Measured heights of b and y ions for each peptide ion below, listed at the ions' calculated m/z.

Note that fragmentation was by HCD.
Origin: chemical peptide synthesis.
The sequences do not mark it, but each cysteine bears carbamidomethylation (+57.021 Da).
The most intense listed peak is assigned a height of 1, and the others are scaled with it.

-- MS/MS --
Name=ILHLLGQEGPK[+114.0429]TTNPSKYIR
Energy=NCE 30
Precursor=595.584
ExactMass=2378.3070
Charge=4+
175.119: 0.120 (y1)
227.175: 0.190 (b2)
288.203: 0.050 (y2)
364.234: 0.610 (b3)
382.227: 0.400 (y6 2+)
451.266: 0.370 (y3)
452.766: 0.060 (b8 2+)
473.597: 0.620 (y11 3+)
477.318: 0.260 (b4)
481.277: 0.070 (b9 2+)
489.772: 0.110 (y8 2+)
492.604: 0.600 (y12 3+)
540.296: 0.240 (y9 2+)
579.361: 0.280 (y4)
590.402: 0.210 (b5)
597.311: 0.140 (y15 3+)
635.006: 0.200 (y16 3+)
647.424: 0.160 (b6)
661.365: 0.200 (y10 2+)
666.393: 0.120 (y5)
672.701: 0.110 (y17 3+)
709.891: 1.000 (y11 2+)
718.387: 0.420 (y18 3+)
738.402: 0.790 (y12 2+)
763.446: 0.380 (y6)
775.482: 0.210 (b7)
802.923: 0.260 (y13 2+)
808.941: 0.080 (b14 2+)
877.489: 0.130 (y7)
895.463: 0.280 (y15 2+)
904.525: 0.170 (b8)
952.005: 0.160 (y16 2+)
961.547: 0.140 (b9)
978.537: 0.140 (y8)
1008.547: 0.050 (y17 2+)
1079.584: 0.140 (y9)

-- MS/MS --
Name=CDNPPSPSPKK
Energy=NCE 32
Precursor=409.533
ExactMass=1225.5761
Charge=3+
147.113: 0.170 (y1)
186.634: 0.030 (y3 2+)
275.208: 0.150 (y2)
276.065: 0.430 (b2)
278.676: 0.210 (y5 2+)
370.719: 0.080 (y7 2+)
372.261: 0.860 (y3)
390.108: 1.000 (b3)
419.245: 0.200 (y8 2+)
459.293: 0.360 (y4)
487.161: 0.670 (b4)
556.345: 0.710 (y5)
584.213: 0.070 (b5)
643.377: 0.300 (y6)
671.245: 0.030 (b6)
740.430: 0.280 (y7)
837.483: 0.030 (y8)

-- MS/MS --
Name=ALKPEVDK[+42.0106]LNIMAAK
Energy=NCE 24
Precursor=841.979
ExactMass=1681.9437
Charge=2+
147.113: 0.020 (y1)
218.150: 0.020 (y2)
289.187: 0.050 (y3)
313.223: 0.070 (b3)
420.228: 0.050 (y4)
533.312: 0.010 (y5)
632.369: 0.020 (b11 2+)
638.387: 0.030 (b6)
647.354: 0.020 (y6)
685.871: 0.370 (y12 2+)
733.408: 0.020 (b13 2+)
749.919: 0.470 (y13 2+)
753.414: 0.020 (b7)
930.544: 0.060 (y8)
1036.604: 0.020 (b9)
1045.571: 0.080 (y9)
1144.639: 0.050 (y10)
1263.731: 0.020 (b11)
1370.735: 1.000 (y12)
1536.845: 0.020 (b14)

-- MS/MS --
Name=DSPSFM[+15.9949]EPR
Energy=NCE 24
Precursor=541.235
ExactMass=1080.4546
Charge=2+
203.066: 0.040 (b2)
272.172: 0.050 (y2)
401.214: 0.010 (y3)
440.205: 1.000 (y7 2+)
483.721: 0.020 (y8 2+)
548.250: 0.040 (y4)
695.318: 0.040 (y5)
782.350: 0.060 (y6)
879.403: 0.080 (y7)

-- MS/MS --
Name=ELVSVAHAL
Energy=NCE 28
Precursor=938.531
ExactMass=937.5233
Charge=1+
243.134: 0.090 (b2)
340.198: 1.000 (y3)
342.202: 0.080 (b3)
411.235: 0.710 (y4)
429.234: 0.100 (b4)
510.303: 0.340 (y5)
528.303: 0.080 (b5)
597.336: 0.290 (y6)
599.340: 0.190 (b6)
696.404: 0.100 (y7)
736.399: 0.720 (b7)
807.436: 0.790 (b8)
809.488: 0.040 (y8)

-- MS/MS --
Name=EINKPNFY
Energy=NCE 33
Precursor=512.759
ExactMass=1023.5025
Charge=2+
182.081: 1.000 (y1)
329.150: 0.190 (y2)
357.177: 0.020 (b3)
443.193: 0.040 (y3)
540.245: 0.620 (y4)
582.325: 0.020 (b5)
668.340: 0.150 (y5)
696.367: 0.060 (b6)
782.383: 0.320 (y6)
843.436: 0.020 (b7)
895.467: 0.020 (y7)

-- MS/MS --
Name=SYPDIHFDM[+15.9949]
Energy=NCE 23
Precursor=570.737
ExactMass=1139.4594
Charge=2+
166.053: 0.020 (y1)
251.103: 0.150 (b2)
428.149: 0.020 (y3)
445.689: 1.000 (y7 2+)
527.221: 0.020 (y8 2+)
565.208: 0.020 (y4)
678.292: 0.030 (y5)
793.319: 0.020 (y6)
890.371: 0.560 (y7)

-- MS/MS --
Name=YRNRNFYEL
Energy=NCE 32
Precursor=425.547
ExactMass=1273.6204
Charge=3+
132.102: 0.920 (y1)
295.662: 0.210 (b4 2+)
320.172: 0.060 (b2)
352.683: 0.990 (b5 2+)
426.217: 1.000 (b6 2+)
434.215: 0.030 (b3)
507.749: 0.700 (b7 2+)
572.270: 0.830 (b8 2+)
590.316: 0.070 (b4)
851.427: 0.070 (b6)
1014.490: 0.030 (b7)

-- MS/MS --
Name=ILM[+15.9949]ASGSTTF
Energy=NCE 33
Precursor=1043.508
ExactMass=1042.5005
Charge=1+
227.175: 0.320 (b2)
267.134: 0.120 (y2)
374.211: 1.000 (b3)
445.248: 0.290 (b4)
532.280: 0.190 (b5)
589.301: 0.180 (b6)
599.267: 0.070 (y6)
670.304: 0.080 (y7)
676.333: 0.100 (b7)
930.424: 0.050 (y9)

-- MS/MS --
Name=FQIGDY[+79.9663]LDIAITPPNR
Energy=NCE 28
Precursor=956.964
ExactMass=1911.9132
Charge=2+
175.119: 0.030 (y1)
276.134: 0.610 (b2)
386.215: 0.040 (y3)
389.218: 0.080 (b3)
483.267: 1.000 (y4)
584.315: 0.570 (y5)
697.399: 0.140 (y6)
768.436: 0.350 (y7)
804.296: 0.020 (b6)
881.520: 0.140 (y8)
917.380: 0.030 (b7)
996.547: 0.150 (y9)
1032.407: 0.020 (b8)
1109.631: 0.090 (y10)
1145.491: 0.030 (b9)
1216.529: 0.070 (b10)
1352.661: 0.040 (y11)
1467.688: 0.030 (y12)
1524.709: 0.340 (y13)
1637.793: 0.080 (y14)

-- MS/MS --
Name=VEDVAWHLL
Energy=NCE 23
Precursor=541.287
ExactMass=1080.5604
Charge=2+
132.102: 0.090 (y1)
229.118: 0.650 (b2)
245.186: 0.080 (y2)
344.145: 0.290 (b3)
382.245: 0.160 (y3)
419.198: 0.030 (b7 2+)
443.214: 0.100 (b4)
475.740: 0.050 (b8 2+)
491.753: 0.030 (y8 2+)
514.251: 0.080 (b5)
568.324: 0.200 (y4)
639.361: 0.390 (y5)
700.330: 0.020 (b6)
738.430: 0.170 (y6)
837.389: 0.040 (b7)
853.457: 1.000 (y7)
950.473: 0.050 (b8)
982.499: 0.250 (y8)

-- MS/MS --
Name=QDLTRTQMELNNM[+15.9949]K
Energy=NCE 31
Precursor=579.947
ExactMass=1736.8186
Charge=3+
147.113: 0.611 (y1)
244.093: 0.306 (b2)
294.148: 0.278 (y2)
318.163: 0.056 (y5 2+)
357.177: 0.056 (b3)
408.191: 0.306 (y3)
522.234: 0.722 (y4)
608.803: 0.194 (b10 2+)
635.318: 1.000 (y5)
640.808: 0.333 (y10 2+)
691.332: 0.722 (y11 2+)
715.373: 0.444 (b6)
747.874: 0.750 (y12 2+)
764.361: 0.806 (y6)
796.364: 0.139 (b13 2+)
805.387: 0.500 (y13 2+)
895.401: 0.417 (y7)

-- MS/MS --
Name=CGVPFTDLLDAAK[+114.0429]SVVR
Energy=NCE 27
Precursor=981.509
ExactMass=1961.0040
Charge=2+
175.119: 0.050 (y1)
218.059: 0.140 (b2)
274.187: 0.030 (y2)
317.128: 0.350 (b3)
414.181: 0.020 (b4)
460.288: 0.090 (y4)
561.249: 0.020 (b5)
662.297: 0.040 (b6)
702.426: 0.070 (y5)
773.463: 0.090 (y6)
823.449: 1.000 (y14 2+)
844.500: 0.100 (y7)
872.983: 0.050 (y15 2+)
890.408: 0.030 (b8)
959.527: 0.220 (y8)
1003.492: 0.020 (b9)
1072.611: 0.190 (y9)
1118.519: 0.030 (b10)
1185.695: 0.070 (y10)
1300.722: 0.090 (y11)
1401.770: 0.120 (y12)
1548.838: 0.030 (y13)
1645.891: 0.320 (y14)